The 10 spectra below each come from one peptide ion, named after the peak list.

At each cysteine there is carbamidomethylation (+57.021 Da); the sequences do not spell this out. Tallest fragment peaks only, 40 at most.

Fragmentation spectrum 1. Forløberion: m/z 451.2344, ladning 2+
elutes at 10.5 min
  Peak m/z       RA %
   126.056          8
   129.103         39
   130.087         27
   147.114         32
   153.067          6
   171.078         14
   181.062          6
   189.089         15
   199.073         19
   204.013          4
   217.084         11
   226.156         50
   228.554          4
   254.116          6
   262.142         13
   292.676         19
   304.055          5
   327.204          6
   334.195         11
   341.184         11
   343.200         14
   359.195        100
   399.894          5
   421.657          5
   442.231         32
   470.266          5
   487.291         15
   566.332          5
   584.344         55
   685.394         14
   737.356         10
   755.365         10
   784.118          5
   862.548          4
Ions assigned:
| m/z | ion |
|---|---|
| 147.114 | y_1 |
| 262.142 | y_2 |
| 359.195 | y_3 |
| 487.291 | y_4 |
| 584.344 | y_5 |
| 292.676 | y_5^2 |
| 685.394 | y_6 |
| 343.200 | y_6^2 |
| 217.084 | b_2 |
| 755.365 | b_7 |
| 129.103 | y_1-18 |
| 130.087 | y_1-17 |
| 341.184 | y_3-18 |
| 470.266 | y_4-17 |
| 566.332 | y_5-18 |
| 334.195 | y_6-18^2 |
| 199.073 | b_2-18 |
| 737.356 | b_7-18 |
| 189.089 | a_2 |
| 442.231 | precursor-18^2 |
| 226.156 | int(PK) |
| 327.204 | int(TPK) |
What it could be:
  ESTPKPDK (0.99)
Modified residues: none
Source protein: Ankyrin repeat domain-containing protein 17 isoform X1 (LOC113496677, A0A7E5VUF2)
Taxon: Trichoplusia ni

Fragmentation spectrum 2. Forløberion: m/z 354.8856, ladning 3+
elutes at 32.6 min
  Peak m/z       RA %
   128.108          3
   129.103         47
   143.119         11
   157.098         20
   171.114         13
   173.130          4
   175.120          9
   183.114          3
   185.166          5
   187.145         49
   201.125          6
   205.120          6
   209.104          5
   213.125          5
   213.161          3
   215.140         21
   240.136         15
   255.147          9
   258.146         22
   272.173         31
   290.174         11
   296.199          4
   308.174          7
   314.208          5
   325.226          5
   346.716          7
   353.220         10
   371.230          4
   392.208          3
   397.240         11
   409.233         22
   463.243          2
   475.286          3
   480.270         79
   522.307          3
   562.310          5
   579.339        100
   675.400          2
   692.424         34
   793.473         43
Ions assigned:
| m/z | ion |
|---|---|
| 175.120 | y_1 |
| 272.173 | y_2 |
| 409.233 | y_3 |
| 205.120 | y_3^2 |
| 480.270 | y_4 |
| 579.339 | y_5 |
| 290.174 | y_5^2 |
| 692.424 | y_6 |
| 346.716 | y_6^2 |
| 793.473 | y_7 |
| 397.240 | y_7^2 |
| 475.286 | y_9^2 |
| 171.114 | b_2 |
| 371.230 | b_4 |
| 255.147 | y_2-17 |
| 392.208 | y_3-17 |
| 463.243 | y_4-17 |
| 562.310 | y_5-17 |
| 675.400 | y_6-17 |
| 353.220 | b_4-18 |
| 143.119 | a_2 |
| 129.103 | int(GV-28) |
| 157.098 | int(GV) |
| 173.130 | int(VT-28) |
| 183.114 | int(VT-18) |
| 185.166 | int(LV-28) |
| 187.145 | int(TL-28) |
| 201.125 | int(VT) |
| 209.104 | int(AH) |
| 213.161 | int(LV) |
| 215.140 | int(TL) |
| 240.136 | int(GVT-18) |
| 258.146 | int(GVT) |
| 296.199 | int(VTL-18) |
| 308.174 | int(VAH) |
| 314.208 | int(VTL) |
What it could be:
  LGVTLVAHPR (0.99)
Modified residues: none
Source protein: AT-rich interactive domain-containing protein 4A isoform X2 (LOC113504862, A0A7E5WQX1)
Taxon: Trichoplusia ni

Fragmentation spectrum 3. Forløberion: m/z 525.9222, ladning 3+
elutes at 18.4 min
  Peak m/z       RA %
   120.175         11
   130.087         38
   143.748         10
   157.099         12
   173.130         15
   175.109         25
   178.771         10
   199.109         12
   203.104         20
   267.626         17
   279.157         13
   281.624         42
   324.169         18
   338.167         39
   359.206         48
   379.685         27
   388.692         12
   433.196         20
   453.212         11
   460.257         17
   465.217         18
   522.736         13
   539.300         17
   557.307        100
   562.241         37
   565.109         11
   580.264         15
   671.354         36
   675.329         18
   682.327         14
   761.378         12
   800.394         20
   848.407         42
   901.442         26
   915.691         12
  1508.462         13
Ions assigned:
| m/z | ion |
|---|---|
| 359.206 | y_3 |
| 460.257 | y_4 |
| 557.307 | y_5 |
| 279.157 | y_5^2 |
| 671.354 | y_6 |
| 800.394 | y_7 |
| 901.442 | y_8 |
| 433.196 | b_4 |
| 562.241 | b_5 |
| 281.624 | b_5^2 |
| 675.329 | b_6 |
| 338.167 | b_6^2 |
| 388.692 | b_7^2 |
| 453.212 | b_8^2 |
| 539.300 | y_5-18 |
| 379.685 | b_7-18^2 |
| 199.109 | int(PT) |
What it could be:
  HSAHELTENPTPSR (0.99)
Modified residues: none
Source protein: Transformer-2 protein homolog beta isoform X1 (LOC113491942, A0A7E5V9M5)
Taxon: Trichoplusia ni

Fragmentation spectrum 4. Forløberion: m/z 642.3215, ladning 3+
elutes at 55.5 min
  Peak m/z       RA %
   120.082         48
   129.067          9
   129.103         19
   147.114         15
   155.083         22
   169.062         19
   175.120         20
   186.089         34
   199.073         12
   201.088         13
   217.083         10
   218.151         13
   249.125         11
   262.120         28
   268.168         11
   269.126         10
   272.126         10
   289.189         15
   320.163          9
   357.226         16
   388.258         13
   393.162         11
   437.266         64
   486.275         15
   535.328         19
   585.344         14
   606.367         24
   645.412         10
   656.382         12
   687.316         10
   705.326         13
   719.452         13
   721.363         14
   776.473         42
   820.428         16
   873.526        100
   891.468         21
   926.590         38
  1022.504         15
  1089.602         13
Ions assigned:
| m/z | ion |
|---|---|
| 147.114 | y_1 |
| 218.151 | y_2 |
| 289.189 | y_3 |
| 388.258 | y_4 |
| 535.328 | y_5 |
| 268.168 | y_5^2 |
| 606.367 | y_6 |
| 719.452 | y_7 |
| 776.473 | y_8 |
| 873.526 | y_9 |
| 437.266 | y_9^2 |
| 1089.602 | y_11 |
| 186.089 | b_2 |
| 705.326 | b_7 |
| 129.103 | y_1-18 |
| 169.062 | b_2-17 |
| 269.126 | b_3-18 |
| 687.316 | b_7-18 |
| 155.083 | int(PG) |
| 199.073 | int(SE-18) |
| 201.088 | int(AE) |
| 217.083 | int(SE) |
| 249.125 | int(TF) |
| 272.126 | int(AEA) |
| 320.163 | int(TFA) |
| 486.275 | int(PGLAF) |
| 585.344 | int(PGLAFV) |
| 120.082 | imm(F) |
What it could be:
  GQTFAEAMSEPGLAFVAAK (0.99)
Modified residues: none
Source protein: Lysosomal aspartic protease (LOC113500335, A0A7E5W890)
Taxon: Trichoplusia ni

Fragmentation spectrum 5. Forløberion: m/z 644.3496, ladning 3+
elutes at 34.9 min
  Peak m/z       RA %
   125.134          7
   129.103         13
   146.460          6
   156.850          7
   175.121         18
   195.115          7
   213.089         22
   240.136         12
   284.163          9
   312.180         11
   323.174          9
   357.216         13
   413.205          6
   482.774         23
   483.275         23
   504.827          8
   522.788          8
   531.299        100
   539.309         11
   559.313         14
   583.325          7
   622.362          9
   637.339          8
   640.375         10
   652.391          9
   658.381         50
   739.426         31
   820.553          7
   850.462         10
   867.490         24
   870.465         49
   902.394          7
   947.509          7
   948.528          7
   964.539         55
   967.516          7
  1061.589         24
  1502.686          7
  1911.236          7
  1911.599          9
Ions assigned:
| m/z | ion |
|---|---|
| 175.121 | y_1 |
| 312.180 | y_2 |
| 539.309 | y_4 |
| 652.391 | y_5 |
| 739.426 | y_6 |
| 867.490 | y_7 |
| 964.539 | y_8 |
| 482.774 | y_8^2 |
| 1061.589 | y_9 |
| 531.299 | y_9^2 |
| 637.339 | y_11^2 |
| 357.216 | b_3 |
| 559.313 | b_5 |
| 658.381 | b_6 |
| 870.465 | b_8 |
| 967.516 | b_9 |
| 850.462 | y_7-17 |
| 947.509 | y_8-17 |
| 522.788 | y_9-17^2 |
| 240.136 | b_2-18 |
| 640.375 | b_6-18 |
| 195.115 | int(PP) |
| 213.089 | int(PD) |
| 323.174 | int(PPQ) |
| 413.205 | int(TVPD) |
| 483.275 | y_8^2+i |
What it could be:
  KEVTTVPDPPQSLNLHR (0.99)
Modified residues: none
Source protein: Protein LSM12 homolog A-like (LOC113491639, A0A7E5V8A1)
Taxon: Trichoplusia ni

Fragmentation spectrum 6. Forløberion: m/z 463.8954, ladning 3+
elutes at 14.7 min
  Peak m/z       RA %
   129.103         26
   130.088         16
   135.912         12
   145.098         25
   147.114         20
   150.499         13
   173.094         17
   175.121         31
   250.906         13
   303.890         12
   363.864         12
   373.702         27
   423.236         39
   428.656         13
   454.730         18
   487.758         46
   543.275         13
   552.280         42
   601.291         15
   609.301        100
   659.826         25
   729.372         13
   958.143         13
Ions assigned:
| m/z | ion |
|---|---|
| 175.121 | y_1 |
| 373.702 | y_6^2 |
| 423.236 | y_7^2 |
| 487.758 | y_8^2 |
| 552.280 | y_9^2 |
| 609.301 | y_10^2 |
| 659.826 | y_11^2 |
| 173.094 | b_2 |
| 729.372 | y_6-17 |
| 543.275 | y_9-18^2 |
| 145.098 | a_2 |
What it could be:
  ATNEEVTAENRR (0.99)
Modified residues: none
Source protein: E3 ubiquitin protein ligase (LOC113491748, A0A7E5V8V6)
Taxon: Trichoplusia ni

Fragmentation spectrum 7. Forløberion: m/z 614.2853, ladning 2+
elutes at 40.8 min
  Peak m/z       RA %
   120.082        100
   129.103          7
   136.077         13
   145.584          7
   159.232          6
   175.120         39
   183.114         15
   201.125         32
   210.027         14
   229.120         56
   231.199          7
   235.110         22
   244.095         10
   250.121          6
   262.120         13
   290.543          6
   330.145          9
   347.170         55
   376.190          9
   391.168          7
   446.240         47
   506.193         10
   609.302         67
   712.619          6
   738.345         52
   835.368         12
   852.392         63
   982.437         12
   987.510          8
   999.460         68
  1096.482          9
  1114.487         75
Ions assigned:
| m/z | ion |
|---|---|
| 175.120 | y_1 |
| 347.170 | y_3 |
| 446.240 | y_4 |
| 609.302 | y_5 |
| 738.345 | y_6 |
| 852.392 | y_7 |
| 999.460 | y_8 |
| 1114.487 | y_9 |
| 229.120 | b_2 |
| 376.190 | b_3 |
| 330.145 | y_3-17 |
| 835.368 | y_7-17 |
| 982.437 | y_8-17 |
| 1096.482 | y_9-18 |
| 201.125 | a_2 |
| 244.095 | int(NE) |
| 262.120 | int(FN) |
| 506.193 | int(DFNE) |
| 120.082 | imm(F) |
| 136.077 | imm(Y) |
What it could be:
  IDFNEYVGDR (0.99)
Modified residues: none
Source protein: Reticulocalbin-3 (LOC113501104, A0A7E5WB83)
Taxon: Trichoplusia ni

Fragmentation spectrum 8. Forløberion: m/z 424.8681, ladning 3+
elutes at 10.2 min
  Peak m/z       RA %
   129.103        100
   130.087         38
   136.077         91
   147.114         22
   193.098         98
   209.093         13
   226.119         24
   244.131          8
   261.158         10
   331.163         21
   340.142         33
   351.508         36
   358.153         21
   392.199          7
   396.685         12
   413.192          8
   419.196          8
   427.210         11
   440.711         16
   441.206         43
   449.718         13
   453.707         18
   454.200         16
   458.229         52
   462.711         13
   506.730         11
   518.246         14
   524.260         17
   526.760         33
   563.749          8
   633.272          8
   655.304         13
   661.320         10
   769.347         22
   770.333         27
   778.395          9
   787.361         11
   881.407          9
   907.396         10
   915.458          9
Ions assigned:
| m/z | ion |
|---|---|
| 147.114 | y_1 |
| 261.158 | y_2 |
| 392.199 | y_3 |
| 778.395 | y_6 |
| 915.458 | y_7 |
| 458.229 | y_7^2 |
| 526.760 | y_8^2 |
| 351.508 | y_8^3 |
| 358.153 | b_3 |
| 881.407 | b_7 |
| 441.206 | b_7^2 |
| 506.730 | b_8^2 |
| 563.749 | b_9^2 |
| 129.103 | y_1-18 |
| 130.087 | y_1-17 |
| 244.131 | y_2-17 |
| 449.718 | y_7-17^2 |
| 518.246 | y_8-17^2 |
| 340.142 | b_3-18 |
| 193.098 | a_2 |
| 419.196 | precursor-17^3 |
| 524.260 | int(HRTE) |
| 136.077 | imm(Y) |
What it could be:
  GYHHRTEMNK (0.99)
Modified residues: none
Source protein: 60S ribosomal protein L3 (LOC113506956, A0A7E5WYP5)
Taxon: Trichoplusia ni

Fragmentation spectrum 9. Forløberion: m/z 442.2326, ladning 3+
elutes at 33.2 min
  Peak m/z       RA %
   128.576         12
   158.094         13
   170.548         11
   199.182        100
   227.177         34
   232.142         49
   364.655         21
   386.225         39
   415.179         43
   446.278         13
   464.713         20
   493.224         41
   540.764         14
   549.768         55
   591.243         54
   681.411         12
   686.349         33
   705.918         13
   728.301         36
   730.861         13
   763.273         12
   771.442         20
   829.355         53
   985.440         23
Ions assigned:
| m/z | ion |
|---|---|
| 232.142 | y_2 |
| 591.243 | y_5 |
| 728.301 | y_6 |
| 364.655 | y_6^2 |
| 829.355 | y_7 |
| 415.179 | y_7^2 |
| 464.713 | y_8^2 |
| 985.440 | y_9 |
| 493.224 | y_9^2 |
| 549.768 | y_10^2 |
| 227.177 | b_2 |
| 158.094 | y_1-17 |
| 540.764 | y_10-18^2 |
| 199.182 | a_2 |
What it could be:
  LLLGVTHDEDGR (0.99)
Modified residues: none

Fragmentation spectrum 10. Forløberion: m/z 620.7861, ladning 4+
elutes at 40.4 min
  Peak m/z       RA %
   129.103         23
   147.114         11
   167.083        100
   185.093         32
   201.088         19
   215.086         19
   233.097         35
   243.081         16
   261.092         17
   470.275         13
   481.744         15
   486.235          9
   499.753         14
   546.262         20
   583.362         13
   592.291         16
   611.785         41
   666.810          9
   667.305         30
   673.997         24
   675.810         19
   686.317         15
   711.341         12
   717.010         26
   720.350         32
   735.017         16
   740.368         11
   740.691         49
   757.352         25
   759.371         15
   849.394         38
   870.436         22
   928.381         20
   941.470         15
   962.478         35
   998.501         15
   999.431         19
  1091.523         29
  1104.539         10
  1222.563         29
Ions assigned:
| m/z | ion |
|---|---|
| 147.114 | y_1 |
| 592.291 | y_4 |
| 720.350 | y_5 |
| 849.394 | y_6 |
| 962.478 | y_7 |
| 481.744 | y_7^2 |
| 1091.523 | y_8 |
| 546.262 | y_8^2 |
| 1222.563 | y_9 |
| 611.785 | y_9^2 |
| 675.810 | y_10^2 |
| 673.997 | y_16^3 |
| 717.010 | y_17^3 |
| 740.691 | y_18^3 |
| 261.092 | b_2 |
| 129.103 | y_1-18 |
| 666.810 | y_10-18^2 |
| 667.305 | y_10-17^2 |
| 243.081 | b_2-18 |
| 928.381 | b_8-18 |
| 999.431 | b_9-18 |
| 233.097 | a_2 |
| 201.088 | int(AE) |
| 486.235 | int(AEER) |
What it could be:
  EMAEERAEALQMELEQCREK (0.99)
Modified residues: only the fixed ones
Source protein: Dynactin subunit 1 (LOC113492373, A0A7E5VBP3)
Taxon: Trichoplusia ni

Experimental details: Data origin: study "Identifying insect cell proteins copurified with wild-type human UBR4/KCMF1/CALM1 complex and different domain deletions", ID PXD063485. Organism(s): Trichoplusia ni. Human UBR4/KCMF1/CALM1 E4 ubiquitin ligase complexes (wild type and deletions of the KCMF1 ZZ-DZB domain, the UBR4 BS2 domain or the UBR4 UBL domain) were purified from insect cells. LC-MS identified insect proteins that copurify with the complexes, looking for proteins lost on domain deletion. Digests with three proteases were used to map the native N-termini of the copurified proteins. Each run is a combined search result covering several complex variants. Recorded for this sample: strain: High Five cells; material: purified recombinant human UBR4/KCMF1/CALM1 complex with copurified insect proteins; extract: HisTrap affinity and size-exclusion purification. Proteolysis was carried out with trypsin. Tandem mass spectra were obtained on Orbitrap Exploris 480 by means of HCD fragmentation.